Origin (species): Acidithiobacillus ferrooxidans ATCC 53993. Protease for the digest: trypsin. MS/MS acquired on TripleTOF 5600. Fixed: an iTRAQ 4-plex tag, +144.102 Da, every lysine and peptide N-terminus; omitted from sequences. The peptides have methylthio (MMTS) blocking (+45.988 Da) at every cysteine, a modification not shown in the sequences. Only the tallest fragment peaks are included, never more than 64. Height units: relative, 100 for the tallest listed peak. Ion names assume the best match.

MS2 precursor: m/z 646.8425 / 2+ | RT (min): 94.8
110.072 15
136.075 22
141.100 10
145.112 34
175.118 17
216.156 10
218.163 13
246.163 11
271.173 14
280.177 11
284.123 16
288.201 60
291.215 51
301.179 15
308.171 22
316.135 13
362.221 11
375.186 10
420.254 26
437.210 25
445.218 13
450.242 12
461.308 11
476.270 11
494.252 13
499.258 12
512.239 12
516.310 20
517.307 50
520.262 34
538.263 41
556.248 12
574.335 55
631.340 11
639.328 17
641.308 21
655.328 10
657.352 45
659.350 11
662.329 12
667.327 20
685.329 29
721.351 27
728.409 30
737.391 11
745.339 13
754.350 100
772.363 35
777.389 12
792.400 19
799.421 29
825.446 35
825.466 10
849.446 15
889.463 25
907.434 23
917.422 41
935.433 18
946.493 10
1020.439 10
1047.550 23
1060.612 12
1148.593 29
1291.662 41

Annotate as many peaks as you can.
y1 +R	175.118
y2 +L	288.201
y4 +LD	516.310
y5 +D	631.340
y7 +PA	799.421
y8 +F	946.493
y9 +T	1047.550
b6	777.389
y2-NH3	271.173
a1	218.163

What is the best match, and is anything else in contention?
TTFPADLDLR
Match confidence: almost certain, 99%
Runners-up: none

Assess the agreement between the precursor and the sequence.
The theoretical m/z is 646.8520, which gives an error of -14.7 ppm.

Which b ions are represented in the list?
b6.

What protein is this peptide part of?
Phosphoglucosamine mutase (glmM, B7J7U8), residues 165 to 174.

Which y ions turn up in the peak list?
y1, y2, y4, y5, y7, y8 and y9.